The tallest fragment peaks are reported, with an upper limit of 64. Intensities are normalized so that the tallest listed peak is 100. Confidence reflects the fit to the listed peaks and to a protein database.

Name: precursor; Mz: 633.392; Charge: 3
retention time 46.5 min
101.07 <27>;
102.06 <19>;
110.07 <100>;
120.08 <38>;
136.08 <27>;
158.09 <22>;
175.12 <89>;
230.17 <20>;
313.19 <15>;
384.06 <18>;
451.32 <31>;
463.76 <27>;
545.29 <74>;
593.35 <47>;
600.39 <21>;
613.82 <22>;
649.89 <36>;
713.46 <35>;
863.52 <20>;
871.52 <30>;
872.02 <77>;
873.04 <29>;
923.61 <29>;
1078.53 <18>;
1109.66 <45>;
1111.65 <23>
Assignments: y(1) +R at 175.12 | y(5) at 600.39 | y(6) +L at 713.46 | y(8) +PL at 923.61 | b(8) 2+ at 593.35 | b(9) 2+ +L at 649.89 | y(1)-NH3 at 158.09 | int LQA at 313.19 | imm. Q at 101.07 | imm. E at 102.06
Putative peptide: (+304.21)-RLQGESPLLQALIR (confidence 90%)
Formula: C78[13C]7H149N23[15N]2O23; Intensity explained: 36%; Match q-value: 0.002; Neutral mass: 1897.154 Da; Residues whose order the peaks leave open: R1-S6, P7-L8, Q10-I13

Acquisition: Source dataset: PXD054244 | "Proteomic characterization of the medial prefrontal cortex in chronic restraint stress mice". Sample from Mus musculus. Experimental condition: material: medial prefrontal cortex. The digest was prepared with trypsin. The mass spectrometer was Orbitrap Fusion Lumos.